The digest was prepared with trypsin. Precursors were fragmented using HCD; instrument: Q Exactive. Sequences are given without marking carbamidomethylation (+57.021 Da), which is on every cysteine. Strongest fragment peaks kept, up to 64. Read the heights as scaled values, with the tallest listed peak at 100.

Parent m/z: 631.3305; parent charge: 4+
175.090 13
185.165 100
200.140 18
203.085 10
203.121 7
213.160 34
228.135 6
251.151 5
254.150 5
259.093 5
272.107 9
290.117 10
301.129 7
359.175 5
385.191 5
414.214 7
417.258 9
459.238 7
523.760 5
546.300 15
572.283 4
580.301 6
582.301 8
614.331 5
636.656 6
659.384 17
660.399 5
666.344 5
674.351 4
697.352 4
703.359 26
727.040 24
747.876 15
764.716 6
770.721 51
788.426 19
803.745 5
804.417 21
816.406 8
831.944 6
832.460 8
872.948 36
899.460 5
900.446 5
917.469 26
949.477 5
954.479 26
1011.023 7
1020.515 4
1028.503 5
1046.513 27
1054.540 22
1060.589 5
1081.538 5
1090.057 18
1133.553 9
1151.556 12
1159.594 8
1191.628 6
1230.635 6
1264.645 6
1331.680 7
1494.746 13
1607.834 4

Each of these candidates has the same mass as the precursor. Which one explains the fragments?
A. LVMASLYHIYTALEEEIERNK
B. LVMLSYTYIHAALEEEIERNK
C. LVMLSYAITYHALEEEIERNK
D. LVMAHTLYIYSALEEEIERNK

Choice A, LVMASLYHIYTALEEEIERNK.

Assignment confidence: 0.99
Identified fragments: 175.090 -> int(MA-28), 185.165 -> a_2, 203.085 -> int(MA), 213.160 -> b_2, 251.151 -> int(HI), 259.093 -> int(EE), 272.107 -> int(MAS-18), 290.117 -> int(MAS), 301.129 -> int(YH), 414.214 -> int(LYH), 417.258 -> y_3, 459.238 -> y_7(2+), 523.760 -> y_8(2+), 546.300 -> y_4, 580.301 -> y_9(2+), 582.301 -> y_14(3+), 636.656 -> y_15(3+), 659.384 -> y_5, 666.344 -> y_11(2+), 674.351 -> y_16(3+), 703.359 -> y_17(3+), 727.040 -> y_18(3+), 747.876 -> y_12(2+), 770.721 -> y_19(3+), 788.426 -> y_6, 803.745 -> y_20(3+), 804.417 -> y_13(2+), 872.948 -> y_14(2+), 899.460 -> y_7-18, 900.446 -> y_7-17, 917.469 -> y_7, 954.479 -> y_15(2+), 1011.023 -> y_16(2+), 1028.503 -> y_8-18, 1046.513 -> y_8, 1054.540 -> y_17(2+), 1081.538 -> y_18-17(2+), 1090.057 -> y_18(2+), 1159.594 -> y_9, 1191.628 -> b_10, 1230.635 -> y_10, 1331.680 -> y_11, 1494.746 -> y_12, 1607.834 -> y_13